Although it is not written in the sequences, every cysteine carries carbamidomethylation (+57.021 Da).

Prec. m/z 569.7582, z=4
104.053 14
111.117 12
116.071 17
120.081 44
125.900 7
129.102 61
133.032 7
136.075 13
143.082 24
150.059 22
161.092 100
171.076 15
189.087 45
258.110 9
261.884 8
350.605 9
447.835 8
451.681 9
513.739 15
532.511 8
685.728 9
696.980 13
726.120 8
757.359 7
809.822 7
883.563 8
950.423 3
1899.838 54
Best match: TSTSRSRQLSLCDDYEEQT (prob. 0.60); alternatively something else (prob. 0.40)
Neutral mass: 2275.004 Da
Explained peaks:
m/z 161.092: a2
m/z 1899.838: b16
m/z 189.087: b2
m/z 171.076: b2-18
m/z 136.075: immonium Y
m/z 258.110: int EQ
m/z 950.423: b16^2+

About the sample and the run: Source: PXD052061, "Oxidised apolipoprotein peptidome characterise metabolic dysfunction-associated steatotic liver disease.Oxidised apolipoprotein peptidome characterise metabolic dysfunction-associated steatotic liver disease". Organism of origin: Homo sapiens. Recorded for this sample: material: serum. No digest: the peptides were measured without adding a protease. The instrument in this experiment was Q Exactive.